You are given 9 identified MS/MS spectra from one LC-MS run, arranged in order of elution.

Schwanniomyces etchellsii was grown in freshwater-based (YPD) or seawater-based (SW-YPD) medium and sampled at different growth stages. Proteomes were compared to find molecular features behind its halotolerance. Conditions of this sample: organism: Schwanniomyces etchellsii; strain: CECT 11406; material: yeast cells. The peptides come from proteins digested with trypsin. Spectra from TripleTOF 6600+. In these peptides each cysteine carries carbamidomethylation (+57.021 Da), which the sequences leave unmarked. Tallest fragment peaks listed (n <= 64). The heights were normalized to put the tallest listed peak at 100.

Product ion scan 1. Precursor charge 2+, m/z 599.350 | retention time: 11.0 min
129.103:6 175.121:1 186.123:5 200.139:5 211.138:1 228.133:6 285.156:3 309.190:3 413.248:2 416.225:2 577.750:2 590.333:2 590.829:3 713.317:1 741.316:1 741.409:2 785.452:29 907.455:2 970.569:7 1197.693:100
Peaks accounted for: 175.121 (y1), 200.139 (a2), 228.133 (b2), 285.156 (b3), 413.248 (b4), 590.829 (prec-NH3++), 785.452 (y7), 970.569 (y9), 1197.693 (prec)
Top hit: NLGKPVELATR
Posterior probability: 90%
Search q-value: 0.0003

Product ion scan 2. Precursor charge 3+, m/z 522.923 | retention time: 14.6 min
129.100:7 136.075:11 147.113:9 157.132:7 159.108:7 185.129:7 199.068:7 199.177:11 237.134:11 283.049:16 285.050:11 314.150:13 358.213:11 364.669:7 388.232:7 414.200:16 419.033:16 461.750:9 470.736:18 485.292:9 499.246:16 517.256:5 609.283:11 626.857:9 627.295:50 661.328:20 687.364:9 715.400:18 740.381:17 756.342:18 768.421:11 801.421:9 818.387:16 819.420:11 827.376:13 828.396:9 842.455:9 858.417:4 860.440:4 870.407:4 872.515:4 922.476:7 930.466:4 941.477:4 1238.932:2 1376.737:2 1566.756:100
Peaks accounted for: 136.075 (immonium Y), 147.113 (y1), 314.150 (b5++), 414.200 (b7++), 470.736 (b8++), 499.246 (y12+++), 517.256 (prec-NH3+++), 609.283 (b5-H2O), 627.295 (b5), 740.381 (y6), 756.342 (b6), 827.376 (b7), 1566.756 (prec)
Top hit: AHRFDEAIESYTK
Posterior probability: 90%
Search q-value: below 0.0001

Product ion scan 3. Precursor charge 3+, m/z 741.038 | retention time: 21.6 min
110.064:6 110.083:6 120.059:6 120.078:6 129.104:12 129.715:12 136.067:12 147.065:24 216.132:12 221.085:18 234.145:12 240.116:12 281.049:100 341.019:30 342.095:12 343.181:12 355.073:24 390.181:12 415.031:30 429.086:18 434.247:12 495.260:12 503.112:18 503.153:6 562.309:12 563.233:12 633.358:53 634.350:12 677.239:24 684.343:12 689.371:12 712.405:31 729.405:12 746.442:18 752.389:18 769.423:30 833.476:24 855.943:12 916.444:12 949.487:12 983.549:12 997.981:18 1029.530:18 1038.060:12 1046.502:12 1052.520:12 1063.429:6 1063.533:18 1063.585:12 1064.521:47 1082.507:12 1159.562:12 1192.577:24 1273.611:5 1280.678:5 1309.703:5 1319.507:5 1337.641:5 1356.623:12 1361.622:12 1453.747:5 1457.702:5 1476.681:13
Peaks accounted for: 129.104 (y1-H2O), 216.132 (y2-H2O), 234.145 (y2), 633.358 (y6), 712.405 (b7), 746.442 (y7), 752.389 (b8-NH3), 769.423 (b8), 833.476 (y8), 1029.530 (b10), 1046.502 (y10-NH3), 1063.533 (y10), 1192.577 (y11), 1273.611 (b12), 1337.641 (y12-H2O)
Top hit: GGLNKLEGPYEDDSLAQSISK
Posterior probability: 99%
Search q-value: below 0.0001

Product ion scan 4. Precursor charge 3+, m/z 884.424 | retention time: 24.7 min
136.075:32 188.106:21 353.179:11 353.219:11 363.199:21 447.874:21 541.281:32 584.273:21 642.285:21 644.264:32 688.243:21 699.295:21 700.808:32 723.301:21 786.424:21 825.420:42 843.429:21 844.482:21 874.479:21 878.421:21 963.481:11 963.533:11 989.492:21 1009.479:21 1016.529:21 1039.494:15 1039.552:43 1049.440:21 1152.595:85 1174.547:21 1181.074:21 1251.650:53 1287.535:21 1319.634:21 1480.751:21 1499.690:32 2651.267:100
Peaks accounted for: 136.075 (immonium Y), 584.273 (b5), 644.264 (b11++), 699.295 (b6), 700.808 (b12++), 825.420 (y8), 878.421 (prec-H2O+++), 1039.494 (y10), 1152.595 (y11), 1251.650 (y12), 1287.535 (b11), 1499.690 (b13), 2651.267 (prec)
Top hit: SRNPEDWEASDLVIDVGGKYDGTK
Posterior probability: 90%
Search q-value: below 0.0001

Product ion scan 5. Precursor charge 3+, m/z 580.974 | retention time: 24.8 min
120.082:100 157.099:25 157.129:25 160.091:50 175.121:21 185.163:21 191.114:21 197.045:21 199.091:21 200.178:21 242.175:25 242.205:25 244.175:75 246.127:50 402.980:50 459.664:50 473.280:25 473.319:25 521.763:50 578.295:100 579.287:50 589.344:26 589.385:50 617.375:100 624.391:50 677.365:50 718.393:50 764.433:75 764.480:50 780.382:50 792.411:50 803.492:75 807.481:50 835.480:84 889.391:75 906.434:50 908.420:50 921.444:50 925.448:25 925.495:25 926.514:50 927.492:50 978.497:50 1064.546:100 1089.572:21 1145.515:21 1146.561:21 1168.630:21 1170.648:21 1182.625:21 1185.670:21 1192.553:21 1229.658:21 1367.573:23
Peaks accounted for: 120.082 (immonium F), 578.295 (y5), 589.385 (a5), 617.375 (b5), 677.365 (y6), 764.433 (b6), 807.481 (a7), 835.480 (b7), 889.391 (y8-NH3), 906.434 (y8), 1064.546 (b9)
Top hit: RITFVFANDVGNYPK
Posterior probability: 90%
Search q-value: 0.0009

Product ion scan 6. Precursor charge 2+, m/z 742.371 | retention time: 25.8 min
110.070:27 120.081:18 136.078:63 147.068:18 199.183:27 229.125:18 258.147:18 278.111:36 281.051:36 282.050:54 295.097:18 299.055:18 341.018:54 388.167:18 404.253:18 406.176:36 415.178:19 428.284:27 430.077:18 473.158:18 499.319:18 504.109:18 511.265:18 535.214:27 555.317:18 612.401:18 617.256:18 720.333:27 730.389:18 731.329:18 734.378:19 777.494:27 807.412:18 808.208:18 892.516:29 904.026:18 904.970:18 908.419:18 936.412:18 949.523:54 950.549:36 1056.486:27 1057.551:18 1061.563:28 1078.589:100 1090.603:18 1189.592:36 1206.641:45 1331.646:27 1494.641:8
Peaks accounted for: 120.081 (immonium F), 136.078 (immonium Y), 258.147 (SVA internal), 278.111 (b2), 388.167 (b3-H2O), 404.253 (y4), 406.176 (b3), 535.214 (b4), 777.494 (y7), 892.516 (y8), 949.523 (y9), 1061.563 (y10-NH3), 1078.589 (y10), 1189.592 (y11-NH3), 1206.641 (y11)
Top hit: YNQEGDLLFSVAK
Posterior probability: 99%
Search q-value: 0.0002

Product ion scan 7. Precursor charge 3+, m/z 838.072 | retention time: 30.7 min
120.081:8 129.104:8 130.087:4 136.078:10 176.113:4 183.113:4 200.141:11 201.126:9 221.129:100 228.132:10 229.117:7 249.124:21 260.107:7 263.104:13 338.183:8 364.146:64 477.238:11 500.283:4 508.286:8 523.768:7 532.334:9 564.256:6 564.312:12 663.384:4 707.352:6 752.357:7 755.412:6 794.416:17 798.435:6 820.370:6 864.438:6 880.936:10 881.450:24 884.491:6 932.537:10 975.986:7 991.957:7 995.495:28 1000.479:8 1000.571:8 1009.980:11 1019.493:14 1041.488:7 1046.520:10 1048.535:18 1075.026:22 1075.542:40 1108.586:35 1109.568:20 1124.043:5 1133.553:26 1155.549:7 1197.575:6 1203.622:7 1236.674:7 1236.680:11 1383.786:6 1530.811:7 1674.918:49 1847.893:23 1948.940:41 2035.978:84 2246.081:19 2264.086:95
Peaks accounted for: 120.081 (immonium F), 136.078 (immonium Y), 183.113 (LS-H2O internal), 201.126 (LS internal), 221.129 (a2), 229.117 (DL internal), 249.124 (b2), 263.104 (FD internal), 338.183 (y2), 364.146 (b3), 477.238 (b4), 508.286 (y4), 794.416 (y7), 880.936 (y15++), 881.450 (y8), 995.495 (y9), 1009.980 (y18-NH3++), 1075.026 (y19++), 1108.586 (y10), 1124.043 (y20-NH3++), 1197.575 (y21-NH3++), 1236.674 (y11), 1530.811 (y13), 1847.893 (y16), 1948.940 (y17), 2035.978 (y18), 2246.081 (y20-H2O), 2264.086 (y20)
Top hit: TFDLSTSDDFFKLNSGQTGIYR
Posterior probability: 99%
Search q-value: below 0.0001

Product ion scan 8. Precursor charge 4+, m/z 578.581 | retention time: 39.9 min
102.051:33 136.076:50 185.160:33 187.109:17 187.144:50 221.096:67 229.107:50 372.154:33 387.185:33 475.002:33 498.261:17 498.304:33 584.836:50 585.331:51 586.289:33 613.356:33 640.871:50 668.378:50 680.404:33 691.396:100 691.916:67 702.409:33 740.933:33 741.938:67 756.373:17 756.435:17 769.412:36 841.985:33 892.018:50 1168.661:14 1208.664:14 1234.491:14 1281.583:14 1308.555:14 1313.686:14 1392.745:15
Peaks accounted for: 136.076 (immonium Y), 221.096 (b2), 387.185 (TLGD internal), 498.304 (y8++), 640.871 (y11++), 668.378 (y5), 691.396 (y12++), 740.933 (y13++)
Top hit: YGIPVTSIVTLGDIITHLKDR
Posterior probability: 90%
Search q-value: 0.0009

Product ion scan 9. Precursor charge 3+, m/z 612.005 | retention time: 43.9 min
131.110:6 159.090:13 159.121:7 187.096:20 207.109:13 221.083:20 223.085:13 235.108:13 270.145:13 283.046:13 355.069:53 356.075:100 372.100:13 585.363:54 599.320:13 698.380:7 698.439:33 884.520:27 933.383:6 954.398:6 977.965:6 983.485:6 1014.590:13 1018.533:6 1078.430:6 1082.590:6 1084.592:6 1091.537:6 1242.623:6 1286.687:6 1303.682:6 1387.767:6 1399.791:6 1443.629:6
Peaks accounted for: 159.090 (immonium W), 207.109 (a2), 235.108 (b2), 585.363 (y5), 698.439 (y6), 884.520 (y7), 1082.590 (y9-H2O), 1286.687 (y11), 1387.767 (y12)
Top hit: SFVLTSVSEWLPLLDK
Posterior probability: 90%
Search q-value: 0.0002